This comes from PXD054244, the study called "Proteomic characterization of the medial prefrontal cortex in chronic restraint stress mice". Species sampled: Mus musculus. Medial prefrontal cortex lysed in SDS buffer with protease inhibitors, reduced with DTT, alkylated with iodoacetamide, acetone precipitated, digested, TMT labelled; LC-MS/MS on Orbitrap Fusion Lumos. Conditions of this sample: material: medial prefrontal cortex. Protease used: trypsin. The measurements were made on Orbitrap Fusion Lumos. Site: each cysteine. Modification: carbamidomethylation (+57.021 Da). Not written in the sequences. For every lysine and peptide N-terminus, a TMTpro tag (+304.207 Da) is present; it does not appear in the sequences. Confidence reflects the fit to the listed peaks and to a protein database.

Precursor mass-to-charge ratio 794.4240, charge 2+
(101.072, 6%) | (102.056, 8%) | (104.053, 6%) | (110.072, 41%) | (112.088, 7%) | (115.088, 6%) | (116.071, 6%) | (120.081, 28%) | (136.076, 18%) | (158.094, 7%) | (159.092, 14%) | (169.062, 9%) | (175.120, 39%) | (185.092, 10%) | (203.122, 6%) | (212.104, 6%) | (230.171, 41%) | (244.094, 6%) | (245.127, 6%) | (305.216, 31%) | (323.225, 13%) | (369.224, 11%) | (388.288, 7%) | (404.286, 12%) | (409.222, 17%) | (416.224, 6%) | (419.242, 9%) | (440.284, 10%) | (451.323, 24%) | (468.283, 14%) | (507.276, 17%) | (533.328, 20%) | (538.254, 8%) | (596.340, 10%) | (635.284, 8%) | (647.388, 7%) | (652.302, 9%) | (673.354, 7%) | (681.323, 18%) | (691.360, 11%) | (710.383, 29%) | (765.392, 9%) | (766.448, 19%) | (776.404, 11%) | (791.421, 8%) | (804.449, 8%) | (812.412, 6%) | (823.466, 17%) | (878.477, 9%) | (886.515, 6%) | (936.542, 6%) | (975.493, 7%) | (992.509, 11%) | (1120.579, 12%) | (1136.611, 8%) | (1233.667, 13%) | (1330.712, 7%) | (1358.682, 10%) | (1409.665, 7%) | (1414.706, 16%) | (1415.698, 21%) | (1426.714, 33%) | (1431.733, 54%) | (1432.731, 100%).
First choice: YQNLLNEFSR
Est. probability: 90%
Close rivals: -
Modifications: only the fixed ones; Elemental formula: C65[13C]7H111N17[15N]2O21; Monoisotopic mass: 1586.8377 Da; Mass error: -2.7 ppm; Cleavages seen: 7 of 9; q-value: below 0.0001; Protein's organism: Mus musculus; Order not fixed by the main ion series: N6-E7, F8-S9
Marked peaks: {"y1 +R": 175.12, "y3 +FS": 409.22, "y5 +NE": 652.30, "y6 +L": 765.39, "y7 +L": 878.48, "y8 +N": 992.51, "y9 +Q": 1120.58, "b1 +Y": 468.28, "b2 +Q": 596.34, "b3 +N": 710.38, "b4 +L": 823.47, "b5 +L": 936.54, "y1-NH3": 158.09, "y2-NH3": 245.13, "y5-NH3": 635.28, "y8-NH3": 975.49, "a1": 440.28, "imm. Q": 101.07, "imm. E": 102.06, "imm. R-NH3": 112.09, "imm. F": 120.08, "imm. Y": 136.08, "cleaved tag": 305.22}